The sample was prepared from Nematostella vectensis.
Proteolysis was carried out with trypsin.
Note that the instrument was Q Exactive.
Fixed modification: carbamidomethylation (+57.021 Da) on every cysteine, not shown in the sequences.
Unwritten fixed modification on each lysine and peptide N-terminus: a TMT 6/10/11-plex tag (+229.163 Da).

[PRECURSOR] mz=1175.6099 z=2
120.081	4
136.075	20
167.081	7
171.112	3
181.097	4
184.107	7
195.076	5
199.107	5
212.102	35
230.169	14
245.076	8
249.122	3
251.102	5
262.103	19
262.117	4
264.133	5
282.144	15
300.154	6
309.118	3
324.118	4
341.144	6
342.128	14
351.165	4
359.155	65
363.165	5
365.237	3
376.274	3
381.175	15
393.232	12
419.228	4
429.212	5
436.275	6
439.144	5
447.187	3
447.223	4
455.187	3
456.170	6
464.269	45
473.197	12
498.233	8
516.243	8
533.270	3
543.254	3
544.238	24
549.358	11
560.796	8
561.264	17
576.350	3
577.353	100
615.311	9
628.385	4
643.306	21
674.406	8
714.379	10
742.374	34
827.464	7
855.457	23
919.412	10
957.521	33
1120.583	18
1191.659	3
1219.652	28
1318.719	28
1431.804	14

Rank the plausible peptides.
YALPPGEYVVIPTTFNPNE 99%

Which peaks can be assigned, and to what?
120.08  immonium F
136.08  immonium Y
171.11  int(PT-CO)
181.10  int(PT-H2O)
184.11  int(NP-CO)
199.11  int(PT)
212.10  int(NP)
230.17  tag ion
245.08  y2-NH3+
249.12  int(TF)
262.10  y2+
262.12  int(FN)
282.14  int(PTT-H2O)
300.15  int(PTT)
341.14  y3-H2O+
342.13  y3-NH3+
359.16  y3+
363.17  int(TFN)
365.24  a1+
381.18  int(PPGE)
393.23  b1+
436.28  a2+
447.19  int(PGEY)
447.22  int(PTTF)
455.19  y4-H2O+
456.17  y4-NH3+
464.27  b2+
473.20  y4+
544.24  int(PPGEY)
549.36  a3+
561.26  int(PTTFN)
577.35  b3+
643.31  int(PPGEYV)
674.41  b4+
919.41  y8+
957.52  b7+
1120.58  b8+
1191.66  a9+
1219.65  b9+
1318.72  b10+
1431.80  b11+

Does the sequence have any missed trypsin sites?
Zero missed sites.

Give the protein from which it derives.
Uncharacterized protein (NEMVEDRAFT_v1g243450, A7S7W7), residues 448 to 466.

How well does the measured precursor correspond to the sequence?
Expected m/z 1175.6121; deviation -1.8 ppm.